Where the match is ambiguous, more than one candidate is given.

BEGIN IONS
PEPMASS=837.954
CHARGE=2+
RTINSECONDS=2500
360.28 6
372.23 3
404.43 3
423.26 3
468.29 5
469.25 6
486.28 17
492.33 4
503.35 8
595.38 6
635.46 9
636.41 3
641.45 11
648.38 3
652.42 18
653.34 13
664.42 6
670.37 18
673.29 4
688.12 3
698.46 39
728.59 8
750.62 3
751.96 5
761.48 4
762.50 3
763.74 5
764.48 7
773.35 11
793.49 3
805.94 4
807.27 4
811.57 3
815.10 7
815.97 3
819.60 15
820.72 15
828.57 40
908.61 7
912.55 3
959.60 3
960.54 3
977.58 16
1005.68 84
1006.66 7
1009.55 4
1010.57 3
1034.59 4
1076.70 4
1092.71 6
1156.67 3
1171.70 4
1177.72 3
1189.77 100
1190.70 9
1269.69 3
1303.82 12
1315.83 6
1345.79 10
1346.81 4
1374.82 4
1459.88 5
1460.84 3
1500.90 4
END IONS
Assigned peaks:
| m/z | ion |
|---|---|
| 360.28 | y3 +GQR |
| 641.45 | y6 +PAL |
| 698.46 | y7 +G |
| 811.57 | y8 +I |
| 908.61 | y9 +P |
| 1005.68 | y10 +P |
| 503.35 | y10^2+ |
| 1092.71 | y11 +S |
| 1189.77 | y12 +P |
| 595.38 | y12^2+ |
| 1303.82 | y13 +N |
| 1374.82 | y14 +A |
| 688.12 | y14^2+ |
| 751.96 | y15^2+ +Q |
| 372.23 | b4 |
| 486.28 | b5 +N |
| 670.37 | b7 +PS |
| 977.58 | b10 +PPI |
| 1034.59 | b11 +G |
| 1315.83 | b14 +PAL |
| 1500.90 | b16 +GQ |
| 1171.70 | y12-H2O |
| 468.29 | b5-H2O |
| 469.25 | b5-NH3 |
| 652.42 | b7-H2O |
| 959.60 | b10-H2O |
| 960.54 | b10-NH3 |
| 828.57 | precursor-H2O^2+ |
| 1190.70 | y12 13C |
Peptide call: ATQANPSPPIGPALGQR
P(correct): 99%
Close rivals: n/a
Modifications: none; Chemical formula: C72H119N23O23; Calculated monoisotopic mass: 1673.8849 Da; Share of listed intensity explained: 70%; Bonds covered: 12 of 16; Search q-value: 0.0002; Taxon: Acidithiobacillus caldus; Observed mass: 1673.893 Da; Stretches of unproven order: A1-T2, P12-L14, G15-Q16

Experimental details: Material from Acidithiobacillus caldus was analysed. Experimental condition: strain: DSM 8584; genome: GCF_000175575.2; setting: axenic continuous culture, 38 °C; medium: Mackintosh basal salt medium with 5 mM potassium tetrathionate, pH 2.0. Enzymatic digestion was performed using trypsin. How were the spectra acquired? On LTQ Orbitrap Elite, using CID. Fragments were measured at unit resolution, so match them within 0.5 m/z.